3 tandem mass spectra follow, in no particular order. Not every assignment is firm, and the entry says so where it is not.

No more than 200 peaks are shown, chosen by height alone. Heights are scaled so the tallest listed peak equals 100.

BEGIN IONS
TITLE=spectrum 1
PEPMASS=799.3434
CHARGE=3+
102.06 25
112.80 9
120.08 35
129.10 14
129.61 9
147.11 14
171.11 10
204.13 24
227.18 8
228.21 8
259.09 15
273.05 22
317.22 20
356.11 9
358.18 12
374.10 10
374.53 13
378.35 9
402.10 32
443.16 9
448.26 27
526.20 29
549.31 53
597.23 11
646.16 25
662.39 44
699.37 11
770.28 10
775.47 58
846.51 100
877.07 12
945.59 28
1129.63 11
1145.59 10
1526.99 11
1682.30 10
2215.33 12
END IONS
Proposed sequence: C(pyrocam)EEEDVEM(ox)DDEAVALLTMLGK
Probability correct: 75%
Assignments: [(846.51, "y8"), (775.47, "y7"), (549.31, "y5"), (662.39, "y6"), (402.10, "b3"), (945.59, "y9"), (448.26, "y4"), (646.16, "b5"), (102.06, "imm(E)"), (204.13, "y2"), (273.05, "b2"), (317.22, "y3"), (259.09, "internal EE"), (129.10, "y1-H2O"), (147.11, "y1"), (374.10, "a3"), (171.11, "internal AV")]

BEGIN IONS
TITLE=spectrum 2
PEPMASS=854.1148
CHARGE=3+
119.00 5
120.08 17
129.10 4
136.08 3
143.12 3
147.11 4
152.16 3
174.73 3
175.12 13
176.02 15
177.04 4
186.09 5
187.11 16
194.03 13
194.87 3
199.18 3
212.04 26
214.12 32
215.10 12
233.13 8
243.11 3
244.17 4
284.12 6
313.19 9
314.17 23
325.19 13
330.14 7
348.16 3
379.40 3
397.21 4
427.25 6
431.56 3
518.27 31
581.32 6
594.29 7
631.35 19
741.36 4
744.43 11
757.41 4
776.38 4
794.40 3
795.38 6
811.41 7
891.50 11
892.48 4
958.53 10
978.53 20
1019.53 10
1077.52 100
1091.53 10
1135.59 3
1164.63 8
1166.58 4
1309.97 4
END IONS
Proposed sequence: NAGVNVNAAPLNPYSVSFLLGNTAR selected as M+1
Probability correct: 90%
Assignments: [(518.27, "y5"), (978.53, "y9"), (631.35, "y6"), (120.08, "imm(F)"), (175.12, "y1"), (325.19, "internal PLN"), (891.50, "y8"), (744.43, "y7"), (313.19, "internal VNV"), (1164.63, "y11"), (811.41, "b9"), (330.14, "internal PYS-H2O"), (186.09, "b2"), (1135.59, "b12"), (348.16, "internal PYS"), (136.08, "imm(Y)"), (243.11, "b3")]

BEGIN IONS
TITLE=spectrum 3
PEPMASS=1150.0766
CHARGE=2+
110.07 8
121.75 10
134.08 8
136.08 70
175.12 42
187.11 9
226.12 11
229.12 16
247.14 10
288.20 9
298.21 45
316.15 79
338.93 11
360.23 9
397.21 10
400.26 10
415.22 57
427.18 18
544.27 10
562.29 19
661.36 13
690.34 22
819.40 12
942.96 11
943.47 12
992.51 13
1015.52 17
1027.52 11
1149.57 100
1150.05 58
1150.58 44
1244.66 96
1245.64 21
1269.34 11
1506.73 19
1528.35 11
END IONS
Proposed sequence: SDLVFVMFDPTKLDSGEELR selected as M+1
Probability correct: 90%
Assignments: [(1149.57, "parent++"), (1244.66, "y11"), (316.15, "b3"), (415.22, "b4"), (175.12, "y1"), (690.34, "y6"), (562.29, "b5"), (1506.73, "y13"), (229.12, "internal DL"), (661.36, "b6"), (819.40, "y14++"), (544.27, "b5-H2O"), (397.21, "b4-H2O"), (247.14, "internal VF"), (360.23, "internal LVF"), (288.20, "y2")]

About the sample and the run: Material from Trypanosoma brucei was analysed. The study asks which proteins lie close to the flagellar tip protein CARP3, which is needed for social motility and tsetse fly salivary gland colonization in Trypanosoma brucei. The enzyme used for digestion was trypsin. Instrument: Q Exactive. Where isotope peaks gave a fragment's charge, it was converted to its singly charged m/z.